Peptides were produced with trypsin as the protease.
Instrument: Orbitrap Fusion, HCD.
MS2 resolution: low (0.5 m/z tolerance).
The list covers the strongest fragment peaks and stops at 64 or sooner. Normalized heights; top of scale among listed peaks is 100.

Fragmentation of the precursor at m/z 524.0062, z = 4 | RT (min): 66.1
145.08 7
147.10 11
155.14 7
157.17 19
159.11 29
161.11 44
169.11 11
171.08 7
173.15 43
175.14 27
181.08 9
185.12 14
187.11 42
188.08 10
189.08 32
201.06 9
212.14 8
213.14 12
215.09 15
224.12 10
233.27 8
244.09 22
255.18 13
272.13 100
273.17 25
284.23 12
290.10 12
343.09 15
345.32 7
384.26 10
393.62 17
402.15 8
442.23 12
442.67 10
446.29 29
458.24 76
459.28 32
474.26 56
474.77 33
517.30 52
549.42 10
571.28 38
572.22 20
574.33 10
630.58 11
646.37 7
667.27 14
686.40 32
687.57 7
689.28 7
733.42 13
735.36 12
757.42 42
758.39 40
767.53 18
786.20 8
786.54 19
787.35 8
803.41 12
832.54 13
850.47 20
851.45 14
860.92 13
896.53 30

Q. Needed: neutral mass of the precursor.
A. That works out to 2091.996 Da: (m/z − 1.00728) × 4.

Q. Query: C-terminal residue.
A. R (arginine).

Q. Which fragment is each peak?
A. y1 +R (175.14), y3^2 +LG (173.15), y4 +T (446.29), y5 +A (517.30), y7 +HI (767.53), y7^2 (384.26), y8 +E (896.53), y11^2 +WNH (667.27), y14^2 +GNT (803.41), y15^2 +D (860.92), b2 +TS (189.08), y1-H2O (157.17), y2-NH3 (215.09), b2-H2O (171.08), b3-H2O (284.23), a2 (161.11), y10^2 or y15^3 (574.33), imm W (159.11)

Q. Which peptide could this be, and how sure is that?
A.
1. TSIADGNTWNHEHIATLGR [very high, 99%]

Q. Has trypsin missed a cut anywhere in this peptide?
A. It has none.

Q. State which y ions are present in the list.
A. y1, y3, y4, y5, y7, y8, y11, y14 and y15.

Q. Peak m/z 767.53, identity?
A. The identity of the m/z 767.53 peak is y7: the last 7 residues (HIATLGR), charge 1+.